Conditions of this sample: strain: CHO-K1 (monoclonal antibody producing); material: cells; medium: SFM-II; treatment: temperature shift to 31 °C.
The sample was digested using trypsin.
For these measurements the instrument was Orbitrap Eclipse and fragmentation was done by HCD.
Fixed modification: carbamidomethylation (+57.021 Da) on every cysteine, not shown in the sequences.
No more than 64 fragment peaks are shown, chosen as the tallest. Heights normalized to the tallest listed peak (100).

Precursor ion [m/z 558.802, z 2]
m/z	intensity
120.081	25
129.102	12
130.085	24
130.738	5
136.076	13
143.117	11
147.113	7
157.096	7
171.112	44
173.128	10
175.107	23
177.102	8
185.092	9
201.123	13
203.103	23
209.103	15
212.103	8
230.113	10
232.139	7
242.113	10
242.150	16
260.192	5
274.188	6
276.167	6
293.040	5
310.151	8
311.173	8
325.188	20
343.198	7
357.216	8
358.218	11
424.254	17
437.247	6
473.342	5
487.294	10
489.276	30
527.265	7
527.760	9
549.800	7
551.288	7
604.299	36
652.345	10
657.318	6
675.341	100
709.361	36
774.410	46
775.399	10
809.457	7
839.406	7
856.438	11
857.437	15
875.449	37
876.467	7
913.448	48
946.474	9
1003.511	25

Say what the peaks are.
232.139 y2 +GR; 489.276 y5 +SGI; 604.299 y6 +D; 675.341 y7 +A; 774.410 y8 +V; 875.449 y9 +T; 1003.511 y11 +GA; 171.112 b2 +LG; 242.150 b3 +A; 343.198 b4 +T; 857.437 y9-H2O; 325.188 b4-H2O; 424.254 b5-H2O; 143.117 a2; 549.800 precursor-H2O++; 173.128 internal TV-CO; 201.123 internal TV; 212.103 internal GAT-H2O; 230.113 internal GAT

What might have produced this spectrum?
LGATVADSGIGR
Probability: 0.99

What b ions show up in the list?
b2, b3 and b4.